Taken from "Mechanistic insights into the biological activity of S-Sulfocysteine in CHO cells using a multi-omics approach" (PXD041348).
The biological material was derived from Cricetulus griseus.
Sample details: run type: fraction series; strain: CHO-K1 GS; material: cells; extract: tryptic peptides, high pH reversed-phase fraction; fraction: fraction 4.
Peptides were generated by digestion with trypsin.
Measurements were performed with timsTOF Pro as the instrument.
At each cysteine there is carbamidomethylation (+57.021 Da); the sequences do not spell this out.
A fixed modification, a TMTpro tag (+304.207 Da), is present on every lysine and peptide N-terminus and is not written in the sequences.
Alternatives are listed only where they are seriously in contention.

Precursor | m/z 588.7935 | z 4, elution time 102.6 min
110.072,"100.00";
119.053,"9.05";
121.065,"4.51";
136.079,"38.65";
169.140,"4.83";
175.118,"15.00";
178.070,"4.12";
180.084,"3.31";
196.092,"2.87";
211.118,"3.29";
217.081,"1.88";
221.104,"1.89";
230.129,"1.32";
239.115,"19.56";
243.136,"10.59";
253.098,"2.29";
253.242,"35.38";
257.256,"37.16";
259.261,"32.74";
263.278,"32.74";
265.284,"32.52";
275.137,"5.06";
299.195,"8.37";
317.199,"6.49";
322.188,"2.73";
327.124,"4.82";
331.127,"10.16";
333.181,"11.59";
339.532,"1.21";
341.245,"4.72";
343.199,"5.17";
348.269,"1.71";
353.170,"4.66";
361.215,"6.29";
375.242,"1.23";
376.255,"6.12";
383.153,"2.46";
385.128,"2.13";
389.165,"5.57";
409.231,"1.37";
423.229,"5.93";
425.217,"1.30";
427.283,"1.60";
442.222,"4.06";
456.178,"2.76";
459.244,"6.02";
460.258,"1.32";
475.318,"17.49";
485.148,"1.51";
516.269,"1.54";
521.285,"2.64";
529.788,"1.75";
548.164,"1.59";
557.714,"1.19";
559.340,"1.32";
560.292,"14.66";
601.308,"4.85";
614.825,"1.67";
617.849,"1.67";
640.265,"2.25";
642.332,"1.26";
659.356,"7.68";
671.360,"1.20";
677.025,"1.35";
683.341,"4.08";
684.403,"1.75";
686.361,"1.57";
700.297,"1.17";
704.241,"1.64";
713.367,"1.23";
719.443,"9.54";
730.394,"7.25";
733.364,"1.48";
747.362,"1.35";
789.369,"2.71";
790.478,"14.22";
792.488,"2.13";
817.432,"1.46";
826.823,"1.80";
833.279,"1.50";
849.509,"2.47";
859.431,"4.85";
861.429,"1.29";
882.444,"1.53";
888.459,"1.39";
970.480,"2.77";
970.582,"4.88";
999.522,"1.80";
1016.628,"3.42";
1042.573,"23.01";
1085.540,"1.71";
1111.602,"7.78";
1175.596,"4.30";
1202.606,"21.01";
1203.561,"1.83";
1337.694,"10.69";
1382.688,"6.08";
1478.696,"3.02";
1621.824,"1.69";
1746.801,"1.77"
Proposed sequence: AVLMAHDCYQEAVTHFR
Reliability: firm, 99%
Formula: C97[13C]7H159N27[15N]2O29S2
Explained intensity: 36%
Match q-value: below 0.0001
Species: Cricetulus griseus
Order not shown by the fragments: L3-M4, H6-D7
Labelled peaks: imm H at 110.072, y1+ at 175.118, y3++ at 230.129, y2+ at 322.188, b1+ at 376.255, y3-NH3+ at 442.222, y3+ at 459.244, b2+ at 475.318, y4+ at 560.292, y5-NH3+ at 642.332, y5+ at 659.356, b9++ at 683.341, y6-NH3+ at 713.367, b4+ at 719.443, y6+ at 730.394, b10++ at 747.362, b5+ at 790.478, y7+ at 859.431, y8-NH3+ at 970.480, b7+ at 1042.573, b8+ at 1202.606